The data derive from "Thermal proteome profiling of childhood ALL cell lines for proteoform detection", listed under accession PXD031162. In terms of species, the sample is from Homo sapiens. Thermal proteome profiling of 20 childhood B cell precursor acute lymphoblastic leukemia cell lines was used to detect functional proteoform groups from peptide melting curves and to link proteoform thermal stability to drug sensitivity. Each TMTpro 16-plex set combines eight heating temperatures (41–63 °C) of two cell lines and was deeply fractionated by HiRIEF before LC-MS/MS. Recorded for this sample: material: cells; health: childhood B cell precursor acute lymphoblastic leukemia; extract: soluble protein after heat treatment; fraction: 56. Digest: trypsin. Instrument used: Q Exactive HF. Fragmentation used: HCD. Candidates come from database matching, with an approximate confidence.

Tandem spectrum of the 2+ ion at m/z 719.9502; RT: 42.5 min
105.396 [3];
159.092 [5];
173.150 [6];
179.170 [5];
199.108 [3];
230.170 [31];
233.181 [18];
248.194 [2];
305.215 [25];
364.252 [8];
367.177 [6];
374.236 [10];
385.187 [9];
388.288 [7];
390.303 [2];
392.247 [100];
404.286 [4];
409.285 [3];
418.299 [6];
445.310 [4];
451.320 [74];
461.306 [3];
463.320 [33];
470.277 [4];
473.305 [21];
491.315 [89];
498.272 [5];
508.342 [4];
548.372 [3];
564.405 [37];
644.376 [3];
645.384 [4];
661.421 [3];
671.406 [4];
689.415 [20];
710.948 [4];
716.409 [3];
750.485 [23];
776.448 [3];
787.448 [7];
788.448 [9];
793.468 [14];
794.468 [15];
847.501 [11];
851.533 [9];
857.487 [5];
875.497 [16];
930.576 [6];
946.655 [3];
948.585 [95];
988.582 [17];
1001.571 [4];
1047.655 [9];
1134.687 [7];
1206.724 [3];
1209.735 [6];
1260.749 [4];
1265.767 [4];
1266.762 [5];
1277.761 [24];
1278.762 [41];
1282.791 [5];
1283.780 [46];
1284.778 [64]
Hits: {"(+304.21)-SVPTWLK(+304.21)": "99%"}
PTMs: a TMTpro tag on the N-terminus and a TMTpro tag on K7 | Elemental formula: C56[13C]14H113N11[15N]4O16 | Monoisotopic mass: 1437.8841 Da | Precursor error: +1.2 ppm | Protein's organism: Homo sapiens | Order not shown by the fragments: none
Fragment ions:
- y1+, 451.32
- y2+, 564.41
- y3+, 750.49
- y4+, 851.53
- y5+, 948.59
- y6+, 1047.66
- b1+, 392.25
- b2+, 491.32
- b4+, 689.42
- b5+, 875.50
- b6+, 988.58
- y5-H2O+, 930.58
- b2-H2O+, 473.31
- b4-H2O+, 671.41
- b5-H2O+, 857.49
- a1+, 364.25
- a2+, 463.32
- a4+, 661.42
- a5+, 847.50
- prec-H2O++, 710.95
- int(PT), 199.11
- int(PTW-H2O), 367.18
- int(PTW), 385.19
- int(PTWL), 498.27
- imm. W, 159.09
- cleaved tag, 305.22